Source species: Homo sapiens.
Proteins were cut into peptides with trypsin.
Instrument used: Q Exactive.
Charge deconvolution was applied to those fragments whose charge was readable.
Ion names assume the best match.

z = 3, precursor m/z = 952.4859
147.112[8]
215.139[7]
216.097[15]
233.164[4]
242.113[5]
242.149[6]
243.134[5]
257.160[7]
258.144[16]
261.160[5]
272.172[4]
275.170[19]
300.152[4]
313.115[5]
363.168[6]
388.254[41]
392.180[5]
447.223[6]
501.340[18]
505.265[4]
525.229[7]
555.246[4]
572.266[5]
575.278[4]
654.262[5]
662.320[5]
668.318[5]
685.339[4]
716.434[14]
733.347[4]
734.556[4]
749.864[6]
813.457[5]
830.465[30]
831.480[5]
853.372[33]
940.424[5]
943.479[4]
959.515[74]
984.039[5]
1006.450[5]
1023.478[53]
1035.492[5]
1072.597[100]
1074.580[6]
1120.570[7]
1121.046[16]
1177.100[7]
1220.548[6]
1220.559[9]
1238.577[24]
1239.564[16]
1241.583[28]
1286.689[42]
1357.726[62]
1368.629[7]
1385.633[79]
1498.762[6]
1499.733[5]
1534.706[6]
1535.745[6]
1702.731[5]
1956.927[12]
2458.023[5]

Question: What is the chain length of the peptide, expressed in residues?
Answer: Residue count: 27.

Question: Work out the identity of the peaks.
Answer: 147.112 -> y1 | 215.139 -> internal IE-28 | 216.097 -> internal SQ | 233.164 -> internal FI-28 | 242.113 -> b3 | 242.149 -> internal QI | 243.134 -> internal IE | 257.160 -> y2-18 | 258.144 -> y2-17 | 261.160 -> internal FI | 275.170 -> y2 | 300.152 -> internal IAD | 363.168 -> internal SQF | 388.254 -> y3 | 447.223 -> internal FIAD | 501.340 -> y4 | 525.229 -> b6 | 654.262 -> b7 | 716.434 -> y6 | 813.457 -> y7-17 | 830.465 -> y7 | 853.372 -> b9 | 959.515 -> y8 | 1006.450 -> b11-17 | 1023.478 -> b11 | 1072.597 -> y9 | 1220.559 -> b13-18 | 1238.577 -> b13 | 1286.689 -> y11 | 1357.726 -> y12 | 1368.629 -> b14-17 | 1385.633 -> b14

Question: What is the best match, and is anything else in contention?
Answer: SGPPGEEAQVASQFIADVIENSQIIQK
Estimated confidence: 99%